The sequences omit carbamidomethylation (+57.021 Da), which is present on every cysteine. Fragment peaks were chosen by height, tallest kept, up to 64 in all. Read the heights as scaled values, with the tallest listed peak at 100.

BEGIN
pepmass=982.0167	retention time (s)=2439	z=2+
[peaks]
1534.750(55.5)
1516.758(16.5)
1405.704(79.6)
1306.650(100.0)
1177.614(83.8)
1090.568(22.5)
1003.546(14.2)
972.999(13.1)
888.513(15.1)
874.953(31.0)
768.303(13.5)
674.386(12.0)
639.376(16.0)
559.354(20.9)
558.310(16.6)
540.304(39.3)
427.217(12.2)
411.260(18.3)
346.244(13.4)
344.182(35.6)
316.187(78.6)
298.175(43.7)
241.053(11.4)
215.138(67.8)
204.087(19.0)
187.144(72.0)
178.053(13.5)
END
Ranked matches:
#1 TITLEVESSDTIDNVKAK, 99%
Elemental formula: C83H143N21O33; Theoretical neutral mass: 1962.0157 Da; Error: +1.6 ppm; Share of listed intensity explained: 93%; Measured neutral mass: 1962.019 Da; Order not shown by the fragments: T1-I2, T11-I12, N14-V15, K16-K18
Peak assignments: [(346.244, "y3+"), (559.354, "y5+"), (674.386, "y6+"), (888.513, "y8+"), (1003.546, "y9+"), (1090.568, "y10+"), (1177.614, "y11+"), (1306.650, "y12+"), (1405.704, "y13+"), (1534.750, "y14+"), (874.953, "y16++"), (215.138, "b2+"), (316.187, "b3+"), (558.310, "b5+"), (1516.758, "y14-H2O+"), (298.175, "b3-H2O+"), (411.260, "b4-H2O+"), (540.304, "b5-H2O+"), (639.376, "b6-H2O+"), (187.144, "a2+"), (972.999, "precursor-H2O++"), (344.182, "internal TLE")]

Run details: The proteins underwent trypsin digestion. Which instrument? Q Exactive HF.